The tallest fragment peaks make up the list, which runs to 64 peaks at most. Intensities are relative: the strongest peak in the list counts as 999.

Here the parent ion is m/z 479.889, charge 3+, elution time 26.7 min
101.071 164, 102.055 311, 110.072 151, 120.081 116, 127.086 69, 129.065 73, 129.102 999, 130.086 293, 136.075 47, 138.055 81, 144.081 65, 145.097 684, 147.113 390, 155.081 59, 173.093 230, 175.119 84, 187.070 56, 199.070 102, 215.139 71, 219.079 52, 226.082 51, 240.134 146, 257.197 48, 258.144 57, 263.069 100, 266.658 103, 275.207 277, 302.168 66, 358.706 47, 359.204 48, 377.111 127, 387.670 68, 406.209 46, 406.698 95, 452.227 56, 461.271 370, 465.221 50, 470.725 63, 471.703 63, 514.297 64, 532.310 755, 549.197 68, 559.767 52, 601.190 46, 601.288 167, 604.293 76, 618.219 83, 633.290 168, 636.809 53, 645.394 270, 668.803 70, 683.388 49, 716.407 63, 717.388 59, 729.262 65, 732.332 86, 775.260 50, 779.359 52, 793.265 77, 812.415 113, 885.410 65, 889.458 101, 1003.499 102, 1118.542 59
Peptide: TAM[Oxidation]DNS[Formyl]EIAGEKK (confidence 85%)
Elemental formula: C57H96N16O25S
Theoretical neutral mass: 1436.6453 Da
Explained intensity: 73%
Bonds covered: 10 of 12
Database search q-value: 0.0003
Source protein: MICOS complex subunit Mic60 (Immt, Q8CAQ8)
Measured neutral mass: 1436.645 Da
Ion assignments: y1 = 147.113, y2 = 275.207, y4 = 461.271, y5 = 532.310, y5(2+) = 266.658, y6 = 645.394, y8 = 889.458, y9 = 1003.499, y10 = 1118.542, y10(2+) = 559.767, y11(2+) = 633.290, y12(2+) = 668.803, b2 = 173.093, b5 = 549.197, b7 = 793.265, y1-H2O = 129.102, y1-NH3 = 130.086, y2-H2O = 257.197, y5-H2O = 514.297, y5-NH3(2+) = 258.144, y11-CH4SO(2+) = 601.288, y12-CH4SO(2+) = 636.809, b2-H2O = 155.081, b7-H2O = 775.260, a2 = 145.097, int. AG-CO = 101.071, int. AG = 129.065, int. GE = 187.070, int. AM[Oxidation] = 219.079, int. M[Oxidation]D = 263.069, int. M[Oxidation]DN = 377.111, imm E = 102.055

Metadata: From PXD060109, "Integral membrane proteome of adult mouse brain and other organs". Taxonomy: Mus musculus. Sample conditions: genotype: wild type; material: heart; extract: integral membrane fraction (carbonate-extracted); time: adult. The peptides result from digestion with trypsin.